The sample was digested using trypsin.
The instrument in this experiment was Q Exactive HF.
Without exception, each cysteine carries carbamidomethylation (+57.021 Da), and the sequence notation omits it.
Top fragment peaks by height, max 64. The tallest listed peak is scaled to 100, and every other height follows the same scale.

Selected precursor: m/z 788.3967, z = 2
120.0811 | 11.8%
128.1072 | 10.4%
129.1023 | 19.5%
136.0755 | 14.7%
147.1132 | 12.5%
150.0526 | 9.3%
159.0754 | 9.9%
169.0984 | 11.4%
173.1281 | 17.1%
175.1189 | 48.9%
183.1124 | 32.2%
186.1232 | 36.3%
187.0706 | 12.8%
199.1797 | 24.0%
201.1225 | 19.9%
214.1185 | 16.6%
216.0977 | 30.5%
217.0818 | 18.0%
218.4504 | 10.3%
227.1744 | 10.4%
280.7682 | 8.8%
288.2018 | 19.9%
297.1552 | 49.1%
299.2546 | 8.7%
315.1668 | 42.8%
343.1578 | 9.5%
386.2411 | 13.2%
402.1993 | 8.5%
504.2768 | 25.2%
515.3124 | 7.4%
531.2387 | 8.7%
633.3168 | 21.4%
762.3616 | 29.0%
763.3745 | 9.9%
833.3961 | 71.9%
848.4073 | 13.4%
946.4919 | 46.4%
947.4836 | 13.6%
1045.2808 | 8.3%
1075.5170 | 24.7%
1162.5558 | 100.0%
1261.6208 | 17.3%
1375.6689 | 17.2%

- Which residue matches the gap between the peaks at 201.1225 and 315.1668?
  The spacing of 114.0443 matches asparagine (N), whose residue mass is 114.0429.

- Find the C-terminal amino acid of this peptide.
  Arginine, R.

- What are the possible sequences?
  * VTNVSELAEESELR [confident, 99%]

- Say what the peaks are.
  {"173.1281": "a2", "175.1189": "y1", "183.1124": "b2-H2O", "186.1232": "internal-NV-CO", "201.1225": "b2", "214.1185": "internal-NV", "216.0977": "internal-TN", "217.0818": "internal-SE", "288.2018": "y2", "297.1552": "b3-H2O", "315.1668": "b3", "402.1993": "internal-TNVS", "504.2768": "y4", "633.3168": "y5", "762.3616": "y6", "833.3961": "y7", "946.4919": "y8", "1075.5170": "y9", "1162.5558": "y10", "1261.6208": "y11", "1375.6689": "y12"}

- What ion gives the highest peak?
  The peak at m/z 1162.5558 is assigned to y10, which represents the last 10 residues (SELAEESELR), charge 1+.

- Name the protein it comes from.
  Eukaryotic translation initiation factor 3 subunit G (tif35, Q4X1I3), residues 214 to 227.

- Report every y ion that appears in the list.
  y1, y2, y4, y5, y6, y7, y8, y9, y10, y11 and y12.

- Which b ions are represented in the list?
  b2 and b3.